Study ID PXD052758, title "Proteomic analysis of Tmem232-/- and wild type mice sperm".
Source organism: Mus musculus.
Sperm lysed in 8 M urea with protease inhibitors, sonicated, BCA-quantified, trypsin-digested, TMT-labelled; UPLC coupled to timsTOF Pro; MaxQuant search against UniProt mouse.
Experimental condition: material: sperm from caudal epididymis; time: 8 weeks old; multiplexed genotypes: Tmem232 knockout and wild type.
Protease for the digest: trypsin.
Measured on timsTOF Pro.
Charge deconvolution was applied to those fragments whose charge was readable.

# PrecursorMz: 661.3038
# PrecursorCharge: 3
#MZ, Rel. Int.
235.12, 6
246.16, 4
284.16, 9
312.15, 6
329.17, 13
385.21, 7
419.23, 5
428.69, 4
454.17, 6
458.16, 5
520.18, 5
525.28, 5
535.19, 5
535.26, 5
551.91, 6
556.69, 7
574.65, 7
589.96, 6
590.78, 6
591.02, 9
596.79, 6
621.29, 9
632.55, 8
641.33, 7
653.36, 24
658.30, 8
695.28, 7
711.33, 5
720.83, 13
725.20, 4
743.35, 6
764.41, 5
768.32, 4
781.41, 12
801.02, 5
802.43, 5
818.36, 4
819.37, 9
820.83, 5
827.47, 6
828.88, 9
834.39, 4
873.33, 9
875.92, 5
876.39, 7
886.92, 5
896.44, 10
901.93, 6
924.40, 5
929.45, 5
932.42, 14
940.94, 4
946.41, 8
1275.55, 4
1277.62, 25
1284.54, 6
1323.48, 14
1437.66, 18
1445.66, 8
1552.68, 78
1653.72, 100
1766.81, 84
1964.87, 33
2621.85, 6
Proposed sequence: TNLTDC[+57.0215]PFHDQPHLMR
Certainty: 0.99
Chemical formula: C84H128N26O26S2
Calculated mass: 1980.8935 Da
Cleavages seen: 10 of 15
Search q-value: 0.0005
Source protein: Cystatin-C (Cst3, P21460)
Taxon: Mus musculus
Marked peaks: 235.12 [internal-PH]; 551.91 [y13+++]; 590.78 [y9++]; 653.36 [y5]; 768.32 [y12-NH3++]; 781.41 [y6]; 818.36 [y13-H2O++]; 896.44 [y7]; 932.42 [y15-NH3++]; 940.94 [y15++]; 1277.62 [y10]; 1437.66 [y11]; 1552.68 [y12]; 1653.72 [y13]; 1766.81 [y14]